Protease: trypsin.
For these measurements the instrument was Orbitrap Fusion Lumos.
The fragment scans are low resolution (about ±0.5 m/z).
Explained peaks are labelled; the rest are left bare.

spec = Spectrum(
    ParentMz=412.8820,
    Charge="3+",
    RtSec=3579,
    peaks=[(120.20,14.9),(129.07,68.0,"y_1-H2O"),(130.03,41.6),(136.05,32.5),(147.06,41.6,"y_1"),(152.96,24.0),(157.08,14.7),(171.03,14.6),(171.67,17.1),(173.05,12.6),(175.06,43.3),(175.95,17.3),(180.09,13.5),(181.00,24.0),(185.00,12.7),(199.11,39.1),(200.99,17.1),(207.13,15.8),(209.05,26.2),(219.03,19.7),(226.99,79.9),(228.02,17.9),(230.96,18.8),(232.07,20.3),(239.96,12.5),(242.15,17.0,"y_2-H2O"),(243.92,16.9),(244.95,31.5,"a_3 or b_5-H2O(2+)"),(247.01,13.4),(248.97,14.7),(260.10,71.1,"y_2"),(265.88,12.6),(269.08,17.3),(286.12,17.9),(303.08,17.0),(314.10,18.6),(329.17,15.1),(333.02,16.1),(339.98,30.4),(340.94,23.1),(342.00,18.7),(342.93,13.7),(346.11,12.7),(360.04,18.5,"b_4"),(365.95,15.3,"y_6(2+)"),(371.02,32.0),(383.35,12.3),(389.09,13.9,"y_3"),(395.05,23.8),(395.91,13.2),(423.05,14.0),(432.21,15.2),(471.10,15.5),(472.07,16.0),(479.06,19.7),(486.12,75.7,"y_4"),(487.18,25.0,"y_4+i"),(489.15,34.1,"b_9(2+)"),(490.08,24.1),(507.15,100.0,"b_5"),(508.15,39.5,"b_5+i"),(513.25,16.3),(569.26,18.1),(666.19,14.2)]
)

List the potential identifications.
KSGSFPM[+15.9949]PELK (prob. 0.99)

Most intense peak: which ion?
That peak, m/z 507.15, is b_5: the first 5 residues (KSGSF), charge 1+.

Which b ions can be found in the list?
b4, b5 and b9.

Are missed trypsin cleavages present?
1 in total, after K1.